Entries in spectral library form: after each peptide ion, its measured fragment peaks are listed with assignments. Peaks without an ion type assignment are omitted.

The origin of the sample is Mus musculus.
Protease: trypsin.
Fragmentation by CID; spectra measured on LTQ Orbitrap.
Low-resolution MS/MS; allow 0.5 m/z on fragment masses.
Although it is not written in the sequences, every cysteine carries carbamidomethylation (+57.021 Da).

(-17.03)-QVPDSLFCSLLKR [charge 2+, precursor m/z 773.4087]
395.21	3 a4+
416.34	6 y3+
462.38	4 y7++
492.10	7 b5-H2O+
510.24	3 b5+
529.36	3 y4+
562.48	95 y9++
605.14	12 b6-H2O+
606.09	2 b6-H2O+ isotope
616.37	11 y5+
668.57	100 y11++
764.62	14 parent-H2O++
776.27	2 y6+
923.54	43 y7+
924.49	14 y7+ isotope
1036.46	6 y8+
1037.53	3 y8+ isotope
1123.61	3 y9+
Match confidence: secure, 99%

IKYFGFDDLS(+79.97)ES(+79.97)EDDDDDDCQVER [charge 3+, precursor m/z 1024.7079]
531.23	3 y4+
691.25	9 y5+
756.25	3 b6+
806.20	7 y6+
839.32	5 y13++
846.17	2 b13++
912.52	6 b15-H3PO4++
921.39	6 y7+
969.82	3 b16-H3PO4++
986.35	23 b8+
992.29	100 parent-H3PO4+++
1099.38	6 b9+
1100.55	2 b9+ isotope
1109.95	3 y18-H3PO4++
1133.86	4 b18++
1151.43	4 y9+
1336.22	10 b22-H3PO4++
Match confidence: secure, 99%

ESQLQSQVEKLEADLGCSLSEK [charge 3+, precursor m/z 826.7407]
363.26	27 y3+
476.16	6 y4+
563.29	14 y5+
691.47	23 b12-H2O++
700.40	31 b12++
723.34	27 y6+
724.26	5 y6+ isotope
735.95	17 b13++
780.33	49 y7+
781.34	22 y7+ isotope
784.53	13 b14-H2O++
793.44	15 b14++
841.08	16 b15-H2O++
850.04	61 b15++
878.29	12 b16++
893.50	21 y8+
946.98	7 y17++
949.65	9 b17-H2O++
958.32	12 b17++
1008.46	28 y9+
1009.39	9 y9+ isotope
1049.73	26 b19-H2O++
1058.48	100 b19++
1079.48	17 y10+
1080.63	5 y10+ isotope
1102.10	29 b20++
1157.61	9 b10+
Match confidence: secure, 99%

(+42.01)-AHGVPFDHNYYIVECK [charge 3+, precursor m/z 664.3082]
250.94	12 b2+
307.17	33 y2+
407.11	33 b4+
436.22	8 y3+
509.36	47 b9++
535.36	14 y4+
590.91	48 b10++
613.64	14 y9++
626.92	80 y15+++
648.34	12 y5+
672.16	14 b11++
729.32	26 b12++
748.31	9 b7-H2O+
766.28	16 b7+
793.08	100 y12++
811.37	22 y6+
812.22	12 y6+ isotope
870.84	62 y14++
922.94	10 b15++
974.30	17 y7+
1088.34	12 y8+
1089.40	8 y8+ isotope
Match confidence: secure, 99%

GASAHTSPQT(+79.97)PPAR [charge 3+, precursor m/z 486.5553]
343.11	4 y3+
419.31	10 b9++
423.81	36 y7++
438.00	21 y12-H2O+++
440.29	18 y4+
441.20	3 y4+ isotope
443.81	10 y12+++
454.14	100 parent-H3PO4+++
460.81	15 b10-H3PO4++
523.31	5 y5-H3PO4+
612.24	11 b7+
613.35	4 b7+ isotope
621.13	5 y5+
665.49	39 y12++
837.27	2 b9+
Match confidence: secure, 99%